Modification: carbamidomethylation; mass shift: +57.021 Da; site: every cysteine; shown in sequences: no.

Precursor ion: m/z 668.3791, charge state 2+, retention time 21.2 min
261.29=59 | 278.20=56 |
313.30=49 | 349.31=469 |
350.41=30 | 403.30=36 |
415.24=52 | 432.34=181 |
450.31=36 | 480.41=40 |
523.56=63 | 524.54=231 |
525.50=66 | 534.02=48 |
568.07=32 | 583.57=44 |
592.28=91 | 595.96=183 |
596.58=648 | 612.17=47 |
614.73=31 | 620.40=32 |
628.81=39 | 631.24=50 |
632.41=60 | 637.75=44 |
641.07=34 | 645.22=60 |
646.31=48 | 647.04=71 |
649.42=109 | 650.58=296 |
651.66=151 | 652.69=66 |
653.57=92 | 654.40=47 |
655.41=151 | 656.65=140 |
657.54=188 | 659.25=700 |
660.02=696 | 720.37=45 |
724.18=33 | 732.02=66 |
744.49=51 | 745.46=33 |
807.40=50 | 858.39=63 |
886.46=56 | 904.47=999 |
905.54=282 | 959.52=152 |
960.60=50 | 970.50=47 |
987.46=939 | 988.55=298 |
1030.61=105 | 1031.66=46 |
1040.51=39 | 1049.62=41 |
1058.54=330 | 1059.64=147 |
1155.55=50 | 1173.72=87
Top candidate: LGVR[Label:13C(6)]PSQGGEAPR[Label:13C(6)] (99%)
Share of listed intensity explained: 55% | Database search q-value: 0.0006 | Protein: Fibronectin (Fn1, P11276) | Protein positions: 1116-1128 | Taxon: Mus musculus
Annotated peaks: 278.20 y2; 349.31 y3; 592.28 y6; 720.37 y7; 807.40 y8; 904.47 y9; 432.34 b4; 744.49 b7; 858.39 b9; 987.46 b10; 1058.54 b11; 1155.55 b12; 886.46 y9-H2O; 1049.62 y10-NH3; 415.24 b4-NH3; 970.50 b10-NH3; 1040.51 b11-H2O; 959.52 a10; 1030.61 a11; 659.25 p-H2O^2; 350.41 y3 iso1; 905.54 y9 iso1; 988.55 b10 iso1; 1059.64 b11 iso1

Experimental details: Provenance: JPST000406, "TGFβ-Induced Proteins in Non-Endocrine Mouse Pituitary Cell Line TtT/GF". The material is from Mus musculus. Experimental condition: strain: TtT/GF; material: cultured cells; silac mix: vehicle (light) and TGFβ (heavy); fraction: fraction 22. Digestion protease: trypsin. Instrument | LTQ Orbitrap. Expect fragment mass errors of up to 0.5 m/z.